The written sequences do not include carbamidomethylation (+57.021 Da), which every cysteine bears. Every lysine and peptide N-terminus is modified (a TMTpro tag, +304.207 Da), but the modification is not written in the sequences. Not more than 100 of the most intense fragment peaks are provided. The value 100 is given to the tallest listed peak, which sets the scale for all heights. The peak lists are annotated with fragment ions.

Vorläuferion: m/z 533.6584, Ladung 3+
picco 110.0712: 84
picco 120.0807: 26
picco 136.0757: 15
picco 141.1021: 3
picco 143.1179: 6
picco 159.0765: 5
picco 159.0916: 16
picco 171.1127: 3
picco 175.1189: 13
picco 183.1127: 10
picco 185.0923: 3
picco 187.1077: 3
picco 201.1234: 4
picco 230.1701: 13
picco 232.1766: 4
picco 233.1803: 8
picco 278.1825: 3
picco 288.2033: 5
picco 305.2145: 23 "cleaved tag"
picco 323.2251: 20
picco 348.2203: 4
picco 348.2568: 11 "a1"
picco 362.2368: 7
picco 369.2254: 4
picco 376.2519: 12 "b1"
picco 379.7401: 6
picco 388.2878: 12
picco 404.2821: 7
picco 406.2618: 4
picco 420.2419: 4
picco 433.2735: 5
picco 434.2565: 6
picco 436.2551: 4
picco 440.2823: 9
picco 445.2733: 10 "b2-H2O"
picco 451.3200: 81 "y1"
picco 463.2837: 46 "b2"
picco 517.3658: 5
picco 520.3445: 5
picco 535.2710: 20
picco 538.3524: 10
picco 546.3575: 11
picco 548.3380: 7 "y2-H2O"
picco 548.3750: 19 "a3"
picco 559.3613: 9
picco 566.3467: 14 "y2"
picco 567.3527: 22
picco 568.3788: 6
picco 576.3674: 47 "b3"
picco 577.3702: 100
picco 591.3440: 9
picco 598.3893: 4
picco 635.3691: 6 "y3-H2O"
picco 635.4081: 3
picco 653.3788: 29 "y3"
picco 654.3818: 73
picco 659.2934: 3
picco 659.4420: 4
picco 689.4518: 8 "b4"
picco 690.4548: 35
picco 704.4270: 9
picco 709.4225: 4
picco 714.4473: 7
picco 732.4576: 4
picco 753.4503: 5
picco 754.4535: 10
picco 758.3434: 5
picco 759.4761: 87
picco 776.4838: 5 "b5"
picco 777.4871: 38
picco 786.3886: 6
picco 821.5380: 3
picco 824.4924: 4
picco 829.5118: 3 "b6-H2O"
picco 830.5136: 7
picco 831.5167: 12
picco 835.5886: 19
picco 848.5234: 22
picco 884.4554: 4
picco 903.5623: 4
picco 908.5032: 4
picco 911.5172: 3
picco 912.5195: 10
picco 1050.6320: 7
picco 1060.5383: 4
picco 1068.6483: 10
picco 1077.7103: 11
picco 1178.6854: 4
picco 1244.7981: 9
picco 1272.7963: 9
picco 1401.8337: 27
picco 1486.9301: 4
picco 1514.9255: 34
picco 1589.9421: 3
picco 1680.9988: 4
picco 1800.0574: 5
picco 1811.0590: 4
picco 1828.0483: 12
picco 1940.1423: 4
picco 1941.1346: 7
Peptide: ASLISAVSDK, firm
Mods: only the fixed ones
Calculated mass: 1597.9536 Da
Precursor error: -0.2 ppm
Explained intensity: 23%
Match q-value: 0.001
Protein match: Tumor susceptibility gene 101 protein (Tsg101, Q6IRE4)
Measured neutral mass: 1597.953 Da

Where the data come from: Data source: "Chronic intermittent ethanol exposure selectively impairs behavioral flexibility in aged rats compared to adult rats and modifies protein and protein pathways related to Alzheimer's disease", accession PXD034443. Sample organism: Rattus norvegicus. Conditions of this sample: material: hippocampus; time: aged (70 weeks old at start); tmt mix: ethanol gavage and water gavage rats; fraction: 11. The digestion used trypsin. Measured on Q Exactive HF.